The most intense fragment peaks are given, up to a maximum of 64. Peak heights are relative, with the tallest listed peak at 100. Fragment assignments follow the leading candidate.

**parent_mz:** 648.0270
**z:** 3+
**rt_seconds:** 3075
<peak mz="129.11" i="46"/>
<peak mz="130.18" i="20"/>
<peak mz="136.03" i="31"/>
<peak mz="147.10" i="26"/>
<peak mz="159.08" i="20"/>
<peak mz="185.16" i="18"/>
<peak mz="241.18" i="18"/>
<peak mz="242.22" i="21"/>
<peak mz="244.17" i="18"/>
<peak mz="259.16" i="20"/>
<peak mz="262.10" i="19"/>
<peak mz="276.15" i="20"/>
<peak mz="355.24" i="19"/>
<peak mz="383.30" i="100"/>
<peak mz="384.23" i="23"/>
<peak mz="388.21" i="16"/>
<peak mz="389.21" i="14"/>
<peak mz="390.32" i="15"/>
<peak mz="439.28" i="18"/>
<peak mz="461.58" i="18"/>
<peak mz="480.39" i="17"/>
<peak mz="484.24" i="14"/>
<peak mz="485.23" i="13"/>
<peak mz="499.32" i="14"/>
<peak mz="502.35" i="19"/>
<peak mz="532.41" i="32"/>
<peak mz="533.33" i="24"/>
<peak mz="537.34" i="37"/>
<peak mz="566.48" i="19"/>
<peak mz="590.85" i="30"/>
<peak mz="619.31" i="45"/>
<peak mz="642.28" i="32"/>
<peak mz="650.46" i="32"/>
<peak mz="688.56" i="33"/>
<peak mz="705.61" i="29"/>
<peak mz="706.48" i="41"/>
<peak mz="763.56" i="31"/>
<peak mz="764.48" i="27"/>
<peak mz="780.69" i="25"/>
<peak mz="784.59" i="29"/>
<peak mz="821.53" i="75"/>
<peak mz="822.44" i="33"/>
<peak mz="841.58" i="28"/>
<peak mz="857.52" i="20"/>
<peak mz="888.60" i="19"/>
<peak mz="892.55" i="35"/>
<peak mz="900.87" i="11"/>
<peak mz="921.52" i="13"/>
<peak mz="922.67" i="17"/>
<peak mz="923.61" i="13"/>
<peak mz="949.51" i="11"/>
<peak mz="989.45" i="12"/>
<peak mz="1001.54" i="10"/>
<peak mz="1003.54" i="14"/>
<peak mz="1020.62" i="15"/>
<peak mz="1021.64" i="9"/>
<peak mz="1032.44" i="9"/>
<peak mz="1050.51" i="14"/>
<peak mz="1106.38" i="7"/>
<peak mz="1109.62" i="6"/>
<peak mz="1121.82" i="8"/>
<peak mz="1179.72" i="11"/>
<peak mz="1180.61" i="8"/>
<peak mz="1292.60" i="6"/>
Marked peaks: 147.10 is y(1) +K, 262.10 is y(2) +D, 390.32 is y(3) +K, 537.34 is y(4) +F, 650.46 is y(5) +I, 763.56 is y(6) +L, 892.55 is y(7) +E, 1020.62 is y(8) +Q, 619.31 is y(10)^2 +DT, 780.69 is y(13)^2 +PPE, 136.03 is b(2)^2 +RL, 383.30 is b(3) +L, 480.39 is b(4) +P, 706.48 is b(6) +PE, 821.53 is b(7) +D, 922.67 is b(8) +T, 1050.51 is b(9) +Q, 1179.72 is b(10) +E, 1292.60 is b(11) +L, 244.17 is y(2)-H2O, 1003.54 is y(8)-NH3, 242.22 is a(2), 355.24 is a(3), 129.11 is y(1)-H2O or a(1), 642.28 is prec-H2O^3, 384.23 is b(3)+i, 822.44 is b(7)+i, 1021.64 is y(8)+i, 1180.61 is b(10)+i
Best match: RLLPPEDTQELIFKDK (very strong)
Chemical formula: C88H144N22O27
Error: +1.1 ppm
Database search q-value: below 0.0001
Taxon: Homo sapiens
Neutral mass: 1941.059 Da
Residues whose order the peaks leave open: R1-L2, P5-E6

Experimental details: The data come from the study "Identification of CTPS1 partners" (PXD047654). Taxon: Homo sapiens. Sample conditions: strain: HEK293T; material: cells; extract: GFP-Trap immunoprecipitate, on-bead tryptic digest. The peptides result from digestion with trypsin. Fragment spectra were generated by HCD and measured on Orbitrap Fusion. Fragments were measured at unit resolution, so match them within 0.5 m/z.